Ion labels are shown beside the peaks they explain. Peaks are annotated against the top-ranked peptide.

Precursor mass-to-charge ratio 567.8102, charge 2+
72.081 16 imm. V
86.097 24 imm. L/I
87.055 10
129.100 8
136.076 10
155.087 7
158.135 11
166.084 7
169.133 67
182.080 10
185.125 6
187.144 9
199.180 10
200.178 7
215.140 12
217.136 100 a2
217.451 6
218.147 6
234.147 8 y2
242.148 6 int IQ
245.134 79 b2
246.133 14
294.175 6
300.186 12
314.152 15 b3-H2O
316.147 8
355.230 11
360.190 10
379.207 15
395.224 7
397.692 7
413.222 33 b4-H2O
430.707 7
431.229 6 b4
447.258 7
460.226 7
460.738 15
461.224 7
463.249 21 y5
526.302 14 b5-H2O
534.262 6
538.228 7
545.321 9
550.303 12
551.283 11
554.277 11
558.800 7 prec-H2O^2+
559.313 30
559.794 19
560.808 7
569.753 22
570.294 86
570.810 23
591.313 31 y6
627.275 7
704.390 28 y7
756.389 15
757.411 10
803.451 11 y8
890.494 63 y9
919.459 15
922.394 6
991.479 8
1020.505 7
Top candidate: LMSVIQGATSK (confidence 0.99)
Mods: none
Elemental formula: C48H87N13O16S
Calculated mass: 1133.6114 Da
Source protein: Large ribosomal subunit protein uL10 (rplJ, Q88QP3)
Protein positions: 139-149
Precursor neutral mass: 1133.606 Da
Order taken from the database: L1-M2, G7-T9, S10-K11

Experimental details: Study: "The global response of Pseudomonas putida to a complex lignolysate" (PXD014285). The sample is from Pseudomonas putida KT2440. Conditions of this sample: strain: KT2440; material: cell pellet; time: 10 hours. Digestion was done with trypsin. MS instrument: 6550 iFunnel Q-TOF LC/MS.